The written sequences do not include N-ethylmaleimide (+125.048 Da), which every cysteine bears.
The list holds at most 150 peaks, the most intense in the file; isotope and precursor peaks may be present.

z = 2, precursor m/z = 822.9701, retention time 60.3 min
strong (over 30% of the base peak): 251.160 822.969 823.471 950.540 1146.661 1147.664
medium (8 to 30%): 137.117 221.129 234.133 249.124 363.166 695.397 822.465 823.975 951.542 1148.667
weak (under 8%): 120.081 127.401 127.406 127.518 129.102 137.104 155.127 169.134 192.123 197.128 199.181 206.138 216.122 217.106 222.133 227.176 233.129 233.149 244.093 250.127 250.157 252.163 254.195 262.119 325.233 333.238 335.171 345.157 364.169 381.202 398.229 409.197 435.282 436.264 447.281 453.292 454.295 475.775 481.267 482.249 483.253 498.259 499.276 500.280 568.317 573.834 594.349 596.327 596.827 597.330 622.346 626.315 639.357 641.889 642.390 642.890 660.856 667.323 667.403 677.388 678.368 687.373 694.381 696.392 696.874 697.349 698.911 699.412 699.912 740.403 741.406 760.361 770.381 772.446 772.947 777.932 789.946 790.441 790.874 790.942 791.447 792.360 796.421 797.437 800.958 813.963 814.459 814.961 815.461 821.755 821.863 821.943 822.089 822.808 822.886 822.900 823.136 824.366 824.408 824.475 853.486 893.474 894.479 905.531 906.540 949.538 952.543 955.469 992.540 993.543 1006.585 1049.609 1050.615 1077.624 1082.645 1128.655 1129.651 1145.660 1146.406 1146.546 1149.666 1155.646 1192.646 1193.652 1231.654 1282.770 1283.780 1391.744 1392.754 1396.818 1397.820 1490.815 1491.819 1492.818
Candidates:
1. TFNK(+8.01)PVPITADQAVK(+8.01) 99%
Mods: a heavy SILAC label on K4 and a heavy SILAC label on K15
Molecular formula: C62[13C]12H121N15[15N]4O22
Precursor mass error: +2.4 ppm
Cleavages seen: 14 of 14
Source protein: Dolichyl-diphosphooligosaccharide--protein glycosyltransferase subunit 2 (OstDelta, Q7K110)
Protein's organism: Drosophila melanogaster
Fragment annotation:
| m/z | ion |
|---|---|
| 120.081 | imm. F |
| 137.117 | y1-H2O |
| 155.127 | y1 |
| 169.134 | internal PV-CO |
| 197.128 | internal PV |
| 221.129 | a2 |
| 222.133 | a2 iso1 |
| 244.093 | internal DQ |
| 249.124 | b2 |
| 250.127 | b2 iso1 |
| 251.160 | internal NK(+8.01) |
| 252.163 | internal NK(+8.01) iso1 |
| 254.195 | y2 |
| 262.119 | internal FN |
| 325.233 | y3 |
| 333.238 | internal K(+8.01)PV |
| 335.171 | a3 |
| 345.157 | b3-H2O |
| 363.166 | b3 |
| 364.169 | b3 iso1 |
| 398.229 | internal FNK(+8.01) |
| 435.282 | y4-H2O |
| 436.264 | y4-NH3 |
| 447.281 | internal NK(+8.01)PV |
| 453.292 | y4 |
| 454.295 | y4 iso1 |
| 475.775 | y9++ |
| 481.267 | b4-H2O |
| 482.249 | b4-NH3 |
| 483.253 | b4-NH3 iso1 |
| 498.259 | internal PITAD |
| 499.276 | b4 |
| 500.280 | b4 iso1 |
| 568.317 | y5 |
| 573.834 | y11++ |
| 596.327 | b5 |
| 597.330 | b5 iso1 |
| 626.315 | internal PITADQ |
| 639.357 | y6 |
| 641.889 | y12++ |
| 642.390 | y12++ iso1 |
| 642.890 | y12++ iso2 |
| 660.856 | b12++ |
| 667.403 | a6 |
| 677.388 | b6-H2O |
| 678.368 | b6-NH3 |
| 687.373 | b13-H2O++ |
| 695.397 | b6 |
| 698.911 | y13++ |
| 699.412 | y13++ iso1 |
| 699.912 | y13++ iso2 |
| 740.403 | y7 |
| 741.406 | y7 iso1 |
| 772.446 | y14++ |
| 772.947 | y14++ iso1 |
| 813.963 | precursor-H2O++ |
| 814.459 | precursor-NH3++ |
| 814.961 | precursor-NH3++ iso1 |
| 815.461 | precursor-NH3++ iso2 |
| 822.969 | precursor++ |
| 823.471 | precursor++ iso1 |
| 823.975 | precursor++ iso2 |
| 824.475 | precursor++ iso3 |
| 853.486 | y8 |
| 905.531 | b8 |
| 906.540 | b8 iso1 |
| 950.540 | y9 |
| 951.542 | y9 iso1 |
| 952.543 | y9 iso2 |
| 1006.585 | b9 |
| 1049.609 | y10 |
| 1050.615 | y10 iso1 |
| 1077.624 | b10 |
| 1128.655 | y11-H2O |
| 1129.651 | y11-H2O iso1 |
| 1146.661 | y11 |
| 1147.664 | y11 iso1 |
| 1148.667 | y11 iso2 |
| 1149.666 | y11 iso3 |
| 1192.646 | b11 |
| 1193.652 | b11 iso1 |
| 1282.770 | y12 |
| 1283.780 | y12 iso1 |
| 1391.744 | b13 |
| 1392.754 | b13 iso1 |
| 1396.818 | y13 |
| 1397.820 | y13 iso1 |
| 1490.815 | b14 |
| 1491.819 | b14 iso1 |
| 1492.818 | b14 iso2 |

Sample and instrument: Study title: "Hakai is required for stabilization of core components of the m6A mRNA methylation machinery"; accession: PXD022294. The sample was prepared from Drosophila melanogaster. Conditions of this sample: strain: S2R+; material: cells; silac mix: Hakai knockdown (heavy) vs lacZ control knockdown (light), forward. Protease used: trypsin. Spectra were recorded on Q Exactive Plus using HCD fragmentation.